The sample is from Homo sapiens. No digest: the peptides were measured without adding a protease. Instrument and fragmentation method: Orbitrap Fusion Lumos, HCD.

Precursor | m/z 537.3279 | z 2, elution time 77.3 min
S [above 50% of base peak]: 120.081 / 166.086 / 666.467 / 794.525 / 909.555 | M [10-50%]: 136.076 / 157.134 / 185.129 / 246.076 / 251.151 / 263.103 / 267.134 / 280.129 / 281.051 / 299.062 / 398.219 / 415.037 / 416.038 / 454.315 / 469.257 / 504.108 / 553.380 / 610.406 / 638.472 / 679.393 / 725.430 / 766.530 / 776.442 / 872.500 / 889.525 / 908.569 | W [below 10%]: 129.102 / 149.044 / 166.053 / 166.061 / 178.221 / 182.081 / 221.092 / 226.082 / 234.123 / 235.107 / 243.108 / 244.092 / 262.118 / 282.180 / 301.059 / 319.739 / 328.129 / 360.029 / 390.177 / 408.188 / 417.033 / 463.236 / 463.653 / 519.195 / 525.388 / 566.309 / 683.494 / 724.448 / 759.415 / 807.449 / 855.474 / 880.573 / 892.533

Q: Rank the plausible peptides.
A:
1. ALIRVLQNF (99%)

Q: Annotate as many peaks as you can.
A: 794.53 (b7), 120.08 (Imm-F), 666.47 (b6), 166.09 (y1), 157.13 (a2), 908.57 (b8), 889.53 (y7), 872.50 (y7-NH3), 185.13 (b2), 263.10 (y2-NH3), 280.13 (y2), 553.38 (b5), 766.53 (a7), 638.47 (a6), 454.32 (b4), 776.44 (y6), 525.39 (a5), 390.18 (y3-H2O), 243.11 (int QN), 880.57 (a8), 408.19 (y3), 262.12 (y2-H2O), 759.42 (y6-NH3)
Likely interfering peptide: IHFAPLQTF/2 at m/z 537.29, with 251.15 (b2), 267.13 (y2), 398.22 (b3), 469.26 (b4), 566.31 (b5), 679.39 (b6), 807.45 (b7)